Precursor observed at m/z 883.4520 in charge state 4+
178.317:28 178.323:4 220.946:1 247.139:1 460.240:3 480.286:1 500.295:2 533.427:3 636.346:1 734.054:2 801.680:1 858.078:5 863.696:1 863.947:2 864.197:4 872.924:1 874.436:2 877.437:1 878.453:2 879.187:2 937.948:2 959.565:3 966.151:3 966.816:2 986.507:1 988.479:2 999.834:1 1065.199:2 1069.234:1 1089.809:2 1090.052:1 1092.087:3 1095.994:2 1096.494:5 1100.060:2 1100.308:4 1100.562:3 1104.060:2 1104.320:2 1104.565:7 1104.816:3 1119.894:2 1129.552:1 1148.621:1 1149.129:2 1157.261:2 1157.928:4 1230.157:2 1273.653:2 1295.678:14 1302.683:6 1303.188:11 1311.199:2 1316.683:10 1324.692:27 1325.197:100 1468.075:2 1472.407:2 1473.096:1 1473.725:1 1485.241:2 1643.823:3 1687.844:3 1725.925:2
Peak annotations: 636.346 y5, 959.565 y8, 480.286 y8^2, 858.078 b22^3, 1065.199 b28^3, 247.139 c2, 988.479 c8, 1473.725 c12, 872.924 c14^2, 1129.552 c19^2, 1485.241 c26^2, 879.187 precursor-NH3^4
Putative peptide: TQKPDQC[+57.0215]LGEWIDREALAEAM[+15.9949]IPLIGQLYR, favoured, 80% / TQKPDQC[+57.0215]LGEWIDREAIAEAM[+15.9949]IPLIGQLYR, outside chance, 10%
These differ only by I and L, which have the same mass.

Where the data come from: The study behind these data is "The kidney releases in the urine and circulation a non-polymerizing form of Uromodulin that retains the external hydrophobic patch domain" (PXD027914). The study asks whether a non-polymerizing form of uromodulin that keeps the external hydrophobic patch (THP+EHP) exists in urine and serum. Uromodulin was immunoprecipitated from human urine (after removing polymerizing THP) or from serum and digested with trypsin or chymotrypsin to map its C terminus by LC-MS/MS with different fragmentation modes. The sample: organism: Homo sapiens; method: Orbitrap Fusion Lumos, trypsin digest, EThcD. Proteolytic enzyme: trypsin. Acquired with EThcD fragmentation.